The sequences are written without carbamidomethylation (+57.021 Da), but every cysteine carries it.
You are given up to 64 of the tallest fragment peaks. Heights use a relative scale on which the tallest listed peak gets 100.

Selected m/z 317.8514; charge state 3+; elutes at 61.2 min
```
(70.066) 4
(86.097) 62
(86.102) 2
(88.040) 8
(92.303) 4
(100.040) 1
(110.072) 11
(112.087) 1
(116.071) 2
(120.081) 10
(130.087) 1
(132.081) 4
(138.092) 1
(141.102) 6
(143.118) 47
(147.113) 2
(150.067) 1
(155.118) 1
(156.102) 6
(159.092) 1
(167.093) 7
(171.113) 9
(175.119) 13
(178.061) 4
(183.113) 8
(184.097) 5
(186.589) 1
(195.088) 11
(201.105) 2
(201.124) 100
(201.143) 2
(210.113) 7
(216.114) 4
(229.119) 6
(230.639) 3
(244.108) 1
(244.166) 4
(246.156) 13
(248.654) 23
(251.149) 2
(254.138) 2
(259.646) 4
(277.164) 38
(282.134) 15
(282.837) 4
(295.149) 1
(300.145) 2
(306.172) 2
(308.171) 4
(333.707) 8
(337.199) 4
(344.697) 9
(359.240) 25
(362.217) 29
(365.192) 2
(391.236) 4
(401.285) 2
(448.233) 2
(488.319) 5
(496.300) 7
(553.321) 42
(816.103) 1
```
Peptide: DLGLGHLAR
Match confidence: confident
Other contenders: none in contention
Modified residues: none; Backbone bonds with an ion: 7 of 8; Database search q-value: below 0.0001; Protein match: RRP12-like protein (Rrp12, Q6P5B0); Protein positions: 408-416; Taxon: Mus musculus; Neutral mass: 950.532 Da
Labelled peaks:
m/z 86.097: Imm-L/I
m/z 88.040: a1
m/z 110.072: Imm-H
m/z 112.087: Imm-R-NH3
m/z 143.118: LG-CO internal
m/z 167.093: GH-CO internal
m/z 171.113: LG internal
m/z 175.119: y1
m/z 195.088: GH internal
m/z 201.124: a2
m/z 229.119: b2
m/z 246.156: y2
m/z 248.654: y4++
m/z 251.149: HL internal
m/z 277.164: y5++
m/z 308.171: LGH internal
m/z 333.707: y6++
m/z 359.240: y3
m/z 362.217: y7++
m/z 365.192: GLGH internal
m/z 496.300: y4
m/z 553.321: y5

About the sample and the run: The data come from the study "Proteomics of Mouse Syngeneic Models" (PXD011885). Taxonomy: Mus musculus. The sample: strain: CT26; tumor type: colorectal cancer; extract: membrane-enriched fraction. Protein cleavage by trypsin. The instrument in this experiment was Q Exactive; ions were fragmented by HCD.